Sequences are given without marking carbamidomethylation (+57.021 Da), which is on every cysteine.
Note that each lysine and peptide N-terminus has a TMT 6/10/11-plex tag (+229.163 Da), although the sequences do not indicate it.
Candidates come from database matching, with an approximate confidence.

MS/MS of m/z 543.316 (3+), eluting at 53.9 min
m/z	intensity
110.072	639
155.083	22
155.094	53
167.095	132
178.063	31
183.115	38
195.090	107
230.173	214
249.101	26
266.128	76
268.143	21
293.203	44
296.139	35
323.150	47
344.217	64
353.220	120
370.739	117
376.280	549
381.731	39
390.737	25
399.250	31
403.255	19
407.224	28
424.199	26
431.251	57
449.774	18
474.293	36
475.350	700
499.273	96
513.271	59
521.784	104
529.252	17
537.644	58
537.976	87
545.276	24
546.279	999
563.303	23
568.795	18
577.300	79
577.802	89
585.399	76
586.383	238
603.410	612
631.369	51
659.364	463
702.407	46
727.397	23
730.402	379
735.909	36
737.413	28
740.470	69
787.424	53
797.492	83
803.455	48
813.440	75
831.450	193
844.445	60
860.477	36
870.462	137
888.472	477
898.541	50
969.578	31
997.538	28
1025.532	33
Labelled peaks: 110.07 is Imm-H, 167.10 is internal GH-CO, 195.09 is internal GH, 230.17 is intact tag, 266.13 is internal HQ, 296.14 is internal TGH, 323.15 is internal GHQ, 344.22 is b1, 370.74 is y4 2+, 376.28 is y1, 390.74 is y5-NH3 2+, 399.25 is y5 2+, 403.26 is a2, 424.20 is internal TGHQ, 431.25 is b2, 449.77 is y6 2+, 475.35 is y2, 513.27 is b8 2+, 529.25 is b3-NH3, 537.64 is precursor-NH3 3+, 537.98 is precursor-NH3 3+ 13C, 546.28 is b3, 577.30 is b9 2+, 577.80 is b9 2+ 13C, 585.40 is y3-H2O, 586.38 is y3-NH3, 603.41 is y3, 631.37 is a4, 659.36 is b4, 702.41 is a5, 730.40 is b5, 740.47 is y4, 797.49 is y5, 803.46 is a6, 813.44 is b6-H2O, 831.45 is b6, 860.48 is a7, 870.46 is b7-H2O, 888.47 is b7, 898.54 is y6, 969.58 is y7, 997.54 is a8, 1025.53 is b8
Candidate: NSDIATGHQVK [secure]
Mods: only the fixed ones | Theoretical neutral mass: 1626.9095 Da | Share of listed intensity explained: 89% | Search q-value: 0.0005 | Precursor neutral mass: 1626.926 Da | Residues whose order the peaks leave open: none

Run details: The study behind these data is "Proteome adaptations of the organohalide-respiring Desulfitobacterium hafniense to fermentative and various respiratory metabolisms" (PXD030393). organism=Desulfitobacterium hafniense DCB-2. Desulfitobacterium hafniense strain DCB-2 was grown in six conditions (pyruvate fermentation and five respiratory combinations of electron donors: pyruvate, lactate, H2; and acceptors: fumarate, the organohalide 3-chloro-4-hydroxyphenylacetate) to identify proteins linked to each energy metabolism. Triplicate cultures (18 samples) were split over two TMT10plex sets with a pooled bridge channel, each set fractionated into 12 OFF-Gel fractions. Recorded for this sample: strain: DCB-2; material: cells; extract: OFF-Gel peptide fraction; fraction: 09. Digest: trypsin. The peptide ions were fragmented by HCD; the mass spectrometer was Orbitrap Fusion Lumos.